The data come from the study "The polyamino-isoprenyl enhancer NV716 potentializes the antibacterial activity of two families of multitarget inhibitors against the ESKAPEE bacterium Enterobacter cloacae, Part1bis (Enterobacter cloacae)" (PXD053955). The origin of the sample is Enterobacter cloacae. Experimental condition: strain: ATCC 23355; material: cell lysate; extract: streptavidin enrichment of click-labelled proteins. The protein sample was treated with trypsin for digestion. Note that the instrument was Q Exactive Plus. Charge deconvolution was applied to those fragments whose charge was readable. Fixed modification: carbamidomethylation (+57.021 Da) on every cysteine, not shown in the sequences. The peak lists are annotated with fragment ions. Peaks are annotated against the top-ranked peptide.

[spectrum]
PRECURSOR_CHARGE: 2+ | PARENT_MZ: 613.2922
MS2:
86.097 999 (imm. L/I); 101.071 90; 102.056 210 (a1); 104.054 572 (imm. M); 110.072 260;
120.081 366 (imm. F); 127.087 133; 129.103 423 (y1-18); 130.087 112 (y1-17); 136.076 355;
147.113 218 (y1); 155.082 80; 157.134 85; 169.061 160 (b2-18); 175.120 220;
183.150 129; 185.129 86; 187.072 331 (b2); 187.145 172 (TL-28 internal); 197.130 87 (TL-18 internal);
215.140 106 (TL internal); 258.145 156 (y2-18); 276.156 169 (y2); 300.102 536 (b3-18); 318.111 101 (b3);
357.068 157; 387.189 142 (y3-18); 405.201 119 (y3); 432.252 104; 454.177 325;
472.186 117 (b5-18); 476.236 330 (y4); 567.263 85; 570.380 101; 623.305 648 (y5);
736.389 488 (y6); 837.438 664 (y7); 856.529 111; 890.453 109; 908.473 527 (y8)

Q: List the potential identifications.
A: {"EGMATLFAEEK": "secure, 99%"}